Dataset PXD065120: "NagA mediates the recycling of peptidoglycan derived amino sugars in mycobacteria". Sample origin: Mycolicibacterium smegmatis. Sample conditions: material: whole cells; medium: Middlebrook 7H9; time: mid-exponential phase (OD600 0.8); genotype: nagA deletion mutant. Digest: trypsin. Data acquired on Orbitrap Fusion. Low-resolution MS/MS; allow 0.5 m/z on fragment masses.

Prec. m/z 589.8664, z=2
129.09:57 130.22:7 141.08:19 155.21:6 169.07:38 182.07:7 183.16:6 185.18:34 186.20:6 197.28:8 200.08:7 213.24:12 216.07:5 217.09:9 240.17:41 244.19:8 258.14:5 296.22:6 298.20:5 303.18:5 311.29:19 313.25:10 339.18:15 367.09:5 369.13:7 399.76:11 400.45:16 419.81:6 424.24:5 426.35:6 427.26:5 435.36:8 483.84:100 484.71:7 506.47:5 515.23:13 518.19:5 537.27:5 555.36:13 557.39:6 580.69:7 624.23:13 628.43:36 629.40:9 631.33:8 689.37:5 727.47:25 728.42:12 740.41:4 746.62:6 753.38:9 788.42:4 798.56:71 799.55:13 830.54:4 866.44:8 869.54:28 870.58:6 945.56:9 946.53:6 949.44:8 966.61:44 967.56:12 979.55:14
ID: VIPAAVIDRPK
Confidence in the match: 99%
Other possibilities: none found
Precursor mass error: -0.0 ppm
Cleavages seen: 8 of 10
Observed mass: 1177.718 Da
Order taken from the database: V1-I2, P10-K11
Peak annotations:
mz,ion
244.19,y2+
400.45,y3+
515.23,y4+
628.43,y5+
727.47,y6+
798.56,y7+
399.76,y7++
869.54,y8+
966.61,y9+
483.84,y9++
213.24,b2+
129.09,y1-H2O+
185.18,a2+
629.40,y5+ 13C
728.42,y6+ 13C
799.55,y7+ 13C
870.58,y8+ 13C
967.56,y9+ 13C